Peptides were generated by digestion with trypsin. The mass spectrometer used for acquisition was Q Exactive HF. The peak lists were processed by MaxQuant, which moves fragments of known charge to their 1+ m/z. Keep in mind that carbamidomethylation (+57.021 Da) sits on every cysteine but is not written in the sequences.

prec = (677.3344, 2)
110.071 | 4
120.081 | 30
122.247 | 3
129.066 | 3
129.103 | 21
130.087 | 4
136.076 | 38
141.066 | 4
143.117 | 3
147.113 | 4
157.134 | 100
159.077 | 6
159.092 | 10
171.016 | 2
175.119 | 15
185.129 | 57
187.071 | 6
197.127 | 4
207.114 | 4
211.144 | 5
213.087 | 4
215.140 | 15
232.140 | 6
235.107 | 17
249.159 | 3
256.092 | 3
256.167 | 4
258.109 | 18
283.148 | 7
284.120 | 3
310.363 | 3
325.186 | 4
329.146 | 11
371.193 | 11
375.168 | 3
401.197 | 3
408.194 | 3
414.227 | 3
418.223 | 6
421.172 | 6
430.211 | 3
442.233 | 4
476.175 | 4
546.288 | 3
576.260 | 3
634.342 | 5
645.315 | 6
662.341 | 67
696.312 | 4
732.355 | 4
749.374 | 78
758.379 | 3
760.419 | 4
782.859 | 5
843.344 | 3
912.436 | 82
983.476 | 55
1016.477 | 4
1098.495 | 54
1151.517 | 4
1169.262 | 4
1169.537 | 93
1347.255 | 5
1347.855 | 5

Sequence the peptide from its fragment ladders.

The neutral mass of the precursor (m/z 677.3344, 2+) is 1352.654 Da.

y series read C-terminus first; origin at water plus a proton (19.018):
y1 175.119: +156.101 = R
y2 232.140: +57.021 = G
y3 418.223: +186.083 = W
y5 662.341: +244.118 = a gap that could be F + P, or L/I + M
y6 749.374: +87.033 = S
y7 912.436: +163.062 = Y
y8 983.476: +71.040 = A
y9 1098.495: +115.019 = D
y10 1169.537: +71.042 = A
Remainder from the last y ion to MH+: 184.12 = a gap that could be A + L/I

With a proton (1.007) as the starting point, the b ladder from the N-terminus reads:
b2 185.129: +184.122 = a gap that could be A + L/I
b3 256.167: +71.038 = A
b4 371.193: +115.026 = D
b5 442.233: +71.040 = A

The steps fix <184.122>ADAYS<244.118>WGR, where a mass stands for residues that they leave open.

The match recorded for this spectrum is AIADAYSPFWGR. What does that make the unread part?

184.122: AI, 184.121 by calculation
244.118: PF, 244.121 by calculation
Peptide mass: 1352.651 Da (calculated).

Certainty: confident
Identified fragments: imm. F at 120.081, imm. Y at 136.076, a2 at 157.134, int(AD-28) at 159.077, imm. W at 159.092, y1 at 175.119, b2 at 185.129, int(AD) at 187.071, int(AY-28) at 207.114, y2 at 232.140, int(AY) at 235.107, b3 at 256.167, int(ADA) at 258.109, b4 at 371.193, y3-17 at 401.197, y3 at 418.223, int(ADAY) at 421.172, b5 at 442.233, y10-18^2 at 576.260, y5-17 at 645.315, y5 at 662.341, y6-17 at 732.355, y6 at 749.374, y7 at 912.436, y8 at 983.476, y9 at 1098.495, y10-18 at 1151.517, y10 at 1169.537